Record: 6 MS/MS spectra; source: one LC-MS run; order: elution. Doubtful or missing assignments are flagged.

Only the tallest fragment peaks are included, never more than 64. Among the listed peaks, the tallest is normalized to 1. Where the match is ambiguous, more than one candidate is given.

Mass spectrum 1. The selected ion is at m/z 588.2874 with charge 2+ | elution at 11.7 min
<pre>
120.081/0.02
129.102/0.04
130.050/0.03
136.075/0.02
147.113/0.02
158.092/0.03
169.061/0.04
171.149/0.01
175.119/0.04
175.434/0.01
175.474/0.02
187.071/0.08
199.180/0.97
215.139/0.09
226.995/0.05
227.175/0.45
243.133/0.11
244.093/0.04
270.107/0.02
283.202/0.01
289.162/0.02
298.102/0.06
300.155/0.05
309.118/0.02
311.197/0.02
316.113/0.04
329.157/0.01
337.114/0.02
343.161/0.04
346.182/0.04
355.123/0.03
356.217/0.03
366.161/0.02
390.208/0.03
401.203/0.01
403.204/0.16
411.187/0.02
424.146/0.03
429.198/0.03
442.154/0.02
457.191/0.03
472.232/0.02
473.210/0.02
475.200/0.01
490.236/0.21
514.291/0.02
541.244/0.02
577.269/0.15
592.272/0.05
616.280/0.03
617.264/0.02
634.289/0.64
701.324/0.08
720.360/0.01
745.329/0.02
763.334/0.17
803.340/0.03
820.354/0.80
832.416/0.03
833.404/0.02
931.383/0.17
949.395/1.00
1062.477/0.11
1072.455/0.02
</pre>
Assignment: LLEGEGSSGGGGR (very strong, 99%)
Error: +2.1 ppm
Matched intensity: 87%
What each peak is: {"y1 +R": 175.12, "y3 +GG": 289.16, "y4 +G": 346.18, "y5 +G": 403.20, "y6 +S": 490.24, "y7 +S": 577.27, "y8 +G": 634.29, "y9 +E": 763.33, "y10 +G": 820.35, "y11 +E": 949.40, "y11 2+": 475.20, "y12 +L": 1062.48, "b2 +LL": 227.18, "b3 +E": 356.22, "y1-NH3": 158.09, "y4-NH3": 329.16, "y6-NH3": 473.21, "y8-H2O": 616.28, "y8-NH3": 617.26, "y11-H2O": 931.38, "a2": 199.18, "EG-H2O internal": 169.06, "EG internal": 187.07, "LE-CO internal": 215.14, "LE internal": 243.13, "GEG internal": 244.09, "EGE-H2O internal": 298.10, "LEG internal": 300.16, "EGE internal": 316.11, "LEGE internal": 429.20}

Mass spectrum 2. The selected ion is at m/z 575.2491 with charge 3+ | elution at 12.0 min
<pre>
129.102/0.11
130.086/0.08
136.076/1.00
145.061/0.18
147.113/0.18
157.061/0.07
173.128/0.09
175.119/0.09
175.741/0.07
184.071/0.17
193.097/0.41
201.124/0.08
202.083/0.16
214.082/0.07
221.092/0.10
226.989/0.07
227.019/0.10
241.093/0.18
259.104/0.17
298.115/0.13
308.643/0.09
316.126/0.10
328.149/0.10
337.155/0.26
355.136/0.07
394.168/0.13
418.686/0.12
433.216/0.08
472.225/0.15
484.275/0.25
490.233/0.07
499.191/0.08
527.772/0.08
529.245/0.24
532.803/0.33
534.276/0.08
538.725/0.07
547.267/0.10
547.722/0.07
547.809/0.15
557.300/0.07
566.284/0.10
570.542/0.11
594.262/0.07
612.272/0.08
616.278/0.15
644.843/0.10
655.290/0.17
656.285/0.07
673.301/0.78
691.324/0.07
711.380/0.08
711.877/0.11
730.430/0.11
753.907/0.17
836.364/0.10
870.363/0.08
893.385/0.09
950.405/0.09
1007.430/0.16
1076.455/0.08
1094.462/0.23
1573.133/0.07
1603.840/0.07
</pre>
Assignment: GGSGGGGSISGGGYGS[-18.0106]GGGSGGR (weak, 50%); alternatively GGSGGGGSISGGGYGSGGGS[-18.0106]GGR (very weak, 25%)
What each peak is under the best match: {"y1 +R": 175.12, "y5": 433.22, "y6 +G": 490.23, "y8 +S[-18.0106]G": 616.28, "y8 2+": 308.64, "y9 +G": 673.30, "y9 2+": 337.16, "y10 +Y": 836.36, "y10 2+": 418.69, "y11 +G": 893.39, "y12 +G": 950.41, "y13 +G": 1007.43, "y14 +S": 1094.46, "b3 +GGS": 202.08, "b4 +G": 259.10, "b5 +G": 316.13, "y6-H2O": 472.23, "y7-H2O": 529.25, "y9-H2O": 655.29, "y9-H2O 2+": 328.15, "y14-H2O": 1076.46, "y14-H2O 2+": 538.73, "b3-H2O": 184.07, "b4-H2O": 241.09, "b5-H2O": 298.12, "b6-H2O": 355.14, "b8-H2O": 499.19, "b9-H2O": 612.27, "b13-H2O": 870.36, "GS internal": 145.06, "SI-CO internal": 173.13, "GY-CO internal": 193.10, "SI internal": 201.12, "GY internal": 221.09, "Y immonium": 136.08}

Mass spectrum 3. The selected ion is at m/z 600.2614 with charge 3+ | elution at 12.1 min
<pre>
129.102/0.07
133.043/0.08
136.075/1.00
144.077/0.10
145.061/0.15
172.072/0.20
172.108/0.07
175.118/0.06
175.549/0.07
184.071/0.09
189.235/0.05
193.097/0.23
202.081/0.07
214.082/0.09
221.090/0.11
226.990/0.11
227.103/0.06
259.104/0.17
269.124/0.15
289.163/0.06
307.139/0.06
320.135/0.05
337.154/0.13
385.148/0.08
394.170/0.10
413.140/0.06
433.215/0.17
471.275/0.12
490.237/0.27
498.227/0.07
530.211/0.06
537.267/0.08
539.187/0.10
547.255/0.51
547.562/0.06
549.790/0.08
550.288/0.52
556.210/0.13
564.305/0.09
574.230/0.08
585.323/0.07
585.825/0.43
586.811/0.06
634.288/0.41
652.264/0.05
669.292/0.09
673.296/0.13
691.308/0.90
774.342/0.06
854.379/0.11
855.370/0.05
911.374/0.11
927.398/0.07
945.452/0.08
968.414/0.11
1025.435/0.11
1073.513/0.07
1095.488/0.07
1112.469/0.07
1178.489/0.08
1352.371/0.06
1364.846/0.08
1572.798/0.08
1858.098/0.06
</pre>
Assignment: [+57.0215]-GGSGGGGSISGGGYGSGGGSGGR (weak, 50%)
What each peak is: {"y1 +R": 175.12, "y3 +GG": 289.16, "y5 +GS": 433.22, "y6 +G": 490.24, "y7 +G": 547.26, "y8 +S": 634.29, "y9 +G": 691.31, "y10 +Y": 854.38, "y12 +GG": 968.41, "y13 +G": 1025.44, "y14 +S": 1112.47, "b2 +[+57.0215]-GG": 172.07, "b3 +S": 259.10, "b8": 574.23, "b10 +IS": 774.34, "y9-H2O": 673.30, "y9-H2O 2+": 337.15, "b8-H2O": 556.21, "b9-H2O": 669.29, "b13-H2O": 927.40, "a2": 144.08, "GS internal": 145.06, "GSG-H2O internal": 184.07, "GY-CO internal": 193.10, "GSG internal": 202.08, "GY internal": 221.09, "Y immonium": 136.08}

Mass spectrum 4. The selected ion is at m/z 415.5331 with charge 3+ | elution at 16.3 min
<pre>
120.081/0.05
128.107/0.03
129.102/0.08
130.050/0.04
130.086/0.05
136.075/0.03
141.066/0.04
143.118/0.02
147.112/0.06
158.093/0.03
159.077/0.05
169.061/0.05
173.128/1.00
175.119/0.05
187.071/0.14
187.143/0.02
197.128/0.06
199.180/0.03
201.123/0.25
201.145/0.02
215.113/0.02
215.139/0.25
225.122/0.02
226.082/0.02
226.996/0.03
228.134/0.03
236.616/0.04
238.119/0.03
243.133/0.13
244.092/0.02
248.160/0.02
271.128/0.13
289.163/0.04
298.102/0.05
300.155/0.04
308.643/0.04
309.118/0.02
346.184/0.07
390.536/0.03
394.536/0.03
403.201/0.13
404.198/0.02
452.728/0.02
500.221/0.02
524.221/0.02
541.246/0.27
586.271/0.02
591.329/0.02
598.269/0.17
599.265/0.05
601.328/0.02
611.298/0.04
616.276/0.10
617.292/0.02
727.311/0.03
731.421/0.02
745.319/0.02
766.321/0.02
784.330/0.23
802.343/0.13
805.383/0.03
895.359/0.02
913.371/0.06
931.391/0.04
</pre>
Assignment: SLLEGEGSS[-18.0106]GGGGR (moderate, 75%); alternatively SLLEGEGS[-18.0106]SGGGGR (very weak, 15%)
What each peak is under the best match: {"y1 +R": 175.12, "y3 +GG": 289.16, "y4 +G": 346.18, "y5 +G": 403.20, "y6 2+ +S[-18.0106]": 236.62, "y8 +GS": 616.28, "y8 2+": 308.64, "y9 +E": 745.32, "y10 +G": 802.34, "y11 +E": 931.39, "b2 +SL": 201.12, "y1-NH3": 158.09, "y2-NH3": 215.11, "y7-H2O": 541.25, "y7-H2O 2+": 271.13, "y8-H2O": 598.27, "y9-H2O": 727.31, "y10-H2O": 784.33, "y11-H2O": 913.37, "b6-H2O": 611.30, "a2": 173.13, "EG-CO internal": 159.08, "EG-H2O internal": 169.06, "EG internal": 187.07, "LE-CO internal": 215.14, "LE-H2O internal": 225.12, "GEG-H2O internal": 226.08, "LE internal": 243.13, "GEG internal": 244.09, "LEG internal": 300.16}

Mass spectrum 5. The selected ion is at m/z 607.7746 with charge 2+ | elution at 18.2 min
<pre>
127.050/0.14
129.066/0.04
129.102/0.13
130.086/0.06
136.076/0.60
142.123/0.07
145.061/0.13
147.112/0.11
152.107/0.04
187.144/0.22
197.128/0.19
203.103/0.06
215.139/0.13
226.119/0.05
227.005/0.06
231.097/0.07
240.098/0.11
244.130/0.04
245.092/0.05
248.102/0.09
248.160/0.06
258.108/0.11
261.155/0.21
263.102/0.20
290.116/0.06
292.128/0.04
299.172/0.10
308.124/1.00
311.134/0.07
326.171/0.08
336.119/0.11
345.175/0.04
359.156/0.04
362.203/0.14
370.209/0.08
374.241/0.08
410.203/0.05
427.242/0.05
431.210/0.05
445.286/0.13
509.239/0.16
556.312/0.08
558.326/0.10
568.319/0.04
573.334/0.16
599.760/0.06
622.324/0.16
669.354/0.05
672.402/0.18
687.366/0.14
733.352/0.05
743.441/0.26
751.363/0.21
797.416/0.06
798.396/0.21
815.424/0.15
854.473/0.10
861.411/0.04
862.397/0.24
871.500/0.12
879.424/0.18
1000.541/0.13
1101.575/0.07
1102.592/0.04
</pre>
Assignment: [+43.0058]-EYQELM[+15.9949]NTK (strong, 90%)
Error: +5.1 ppm
Matched intensity: 51%
What each peak is: {"y1 +K": 147.11, "y2 +T": 248.16, "y3 +N": 362.20, "y4 +M[+15.9949]": 509.24, "y5 +L": 622.32, "y6 +E": 751.36, "y7 +Q": 879.42, "b2 +[+43.0058]-EY": 336.12, "y1-H2O": 129.10, "y1-NH3": 130.09, "y3-NH3": 345.18, "y5-CH4SO": 558.33, "y6-CH4SO": 687.37, "y6-H2O": 733.35, "y7-CH4SO": 815.42, "y7-H2O": 861.41, "y7-NH3": 862.40, "y7-H2O 2+": 431.21, "a1": 145.06, "a2": 308.12, "QE-H2O internal": 240.10, "QE internal": 258.11, "YQ internal": 292.13, "Y immonium": 136.08}

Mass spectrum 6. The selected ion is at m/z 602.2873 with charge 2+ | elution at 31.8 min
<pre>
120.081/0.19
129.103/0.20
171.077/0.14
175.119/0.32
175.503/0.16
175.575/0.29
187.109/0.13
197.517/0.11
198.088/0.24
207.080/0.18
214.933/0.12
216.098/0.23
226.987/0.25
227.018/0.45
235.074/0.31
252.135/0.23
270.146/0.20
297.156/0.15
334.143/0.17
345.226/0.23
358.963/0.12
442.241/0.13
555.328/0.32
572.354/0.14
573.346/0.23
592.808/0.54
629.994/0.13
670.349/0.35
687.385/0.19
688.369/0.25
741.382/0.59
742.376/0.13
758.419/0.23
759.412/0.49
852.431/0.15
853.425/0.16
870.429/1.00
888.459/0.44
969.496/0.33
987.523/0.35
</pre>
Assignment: unidentified

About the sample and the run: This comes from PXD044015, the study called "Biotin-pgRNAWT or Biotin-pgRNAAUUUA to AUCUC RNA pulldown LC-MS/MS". Origin (species): Homo sapiens. Conditions of this sample: material: cell lysate; extract: RNA pulldown eluate (biotinylated pgRNA bait). Protease for the digest: trypsin. Note that the data were acquired on Orbitrap Exploris 480 with HCD fragmentation.